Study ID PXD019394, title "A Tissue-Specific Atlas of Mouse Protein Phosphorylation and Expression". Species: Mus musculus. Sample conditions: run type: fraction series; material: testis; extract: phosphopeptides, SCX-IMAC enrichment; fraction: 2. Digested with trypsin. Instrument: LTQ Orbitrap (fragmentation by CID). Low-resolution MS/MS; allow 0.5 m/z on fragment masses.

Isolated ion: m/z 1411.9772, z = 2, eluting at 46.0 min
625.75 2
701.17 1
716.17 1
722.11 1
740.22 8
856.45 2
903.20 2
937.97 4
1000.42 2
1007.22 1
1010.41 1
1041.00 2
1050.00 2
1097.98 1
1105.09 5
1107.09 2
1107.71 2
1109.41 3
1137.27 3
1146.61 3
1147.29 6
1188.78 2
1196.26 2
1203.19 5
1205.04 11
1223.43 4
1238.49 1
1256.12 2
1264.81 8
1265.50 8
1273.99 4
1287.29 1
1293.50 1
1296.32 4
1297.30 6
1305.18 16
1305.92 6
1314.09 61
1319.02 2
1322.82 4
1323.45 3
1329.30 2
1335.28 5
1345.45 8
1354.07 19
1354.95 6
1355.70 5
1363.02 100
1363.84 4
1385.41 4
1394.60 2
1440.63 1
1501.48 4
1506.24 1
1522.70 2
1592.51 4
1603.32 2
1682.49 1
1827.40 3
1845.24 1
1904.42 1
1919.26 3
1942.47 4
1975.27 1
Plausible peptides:
1) ISVDDYGMDLNS[+79.9663]DDS[+79.9663]T[+79.9663]DDESHPR (tentative, 50%)
2) ISVDDYGMDLNS[+79.9663]DDS[+79.9663]TDDES[+79.9663]HPR (doubtful, 30%)
3) ISVDDYGMDLNS[+79.9663]DDST[+79.9663]DDES[+79.9663]HPR (doubtful, 15%)
Observed mass: 2821.940 Da
Ions assigned, taking the likeliest candidate:
- 740.22: y6
- 1203.19: y9
- 1827.40: y14
- 1942.47: y15
- 1147.29: y18^2
- 1205.04: y19^2
- 1109.41: b10
- 1223.43: b11
- 1105.09: y9-H3PO4
- 1335.28: y11-H3PO4
- 1592.51: a14
- 1363.02: prec-H3PO4^2